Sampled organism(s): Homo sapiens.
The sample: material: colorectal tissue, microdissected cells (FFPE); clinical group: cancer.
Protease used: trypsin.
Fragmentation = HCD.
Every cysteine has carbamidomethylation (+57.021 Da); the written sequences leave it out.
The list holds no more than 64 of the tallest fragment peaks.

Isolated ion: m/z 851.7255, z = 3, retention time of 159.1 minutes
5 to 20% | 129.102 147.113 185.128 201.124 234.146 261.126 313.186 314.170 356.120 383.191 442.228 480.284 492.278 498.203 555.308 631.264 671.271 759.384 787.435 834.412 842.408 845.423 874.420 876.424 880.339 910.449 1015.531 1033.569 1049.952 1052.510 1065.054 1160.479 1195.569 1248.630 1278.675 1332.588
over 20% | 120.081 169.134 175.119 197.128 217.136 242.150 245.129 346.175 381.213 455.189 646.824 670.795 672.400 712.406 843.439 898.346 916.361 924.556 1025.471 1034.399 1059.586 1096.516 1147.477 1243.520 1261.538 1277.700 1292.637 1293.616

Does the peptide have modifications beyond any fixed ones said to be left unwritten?
No.

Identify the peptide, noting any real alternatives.
PGQGDSEASSPFTPVADEDSVVFSK (99%)

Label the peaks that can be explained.
120.081 (imm. F) | 129.102 (y1-H2O) | 147.113 (y1) | 234.146 (y2) | 346.175 (int PFT) | 381.213 (y3) | 383.191 (int PVAD) | 455.189 (b5) | 480.284 (y4) | 646.824 (y12^2) | 671.271 (b7) | 898.346 (b10-H2O) | 910.449 (y8) | 916.361 (b10) | 1025.471 (y9) | 1096.516 (y10) | 1160.479 (b12) | 1195.569 (y11) | 1243.520 (b13-H2O) | 1261.538 (b13) | 1292.637 (y12)

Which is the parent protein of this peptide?
Rab GTPase-activating protein 1 (RABGAP1, Q9Y3P9), residues 125 to 149.

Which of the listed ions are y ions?
y1, y2, y3, y4, y8, y9, y10, y11 and y12.

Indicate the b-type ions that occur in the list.
b5, b7, b10, b12 and b13.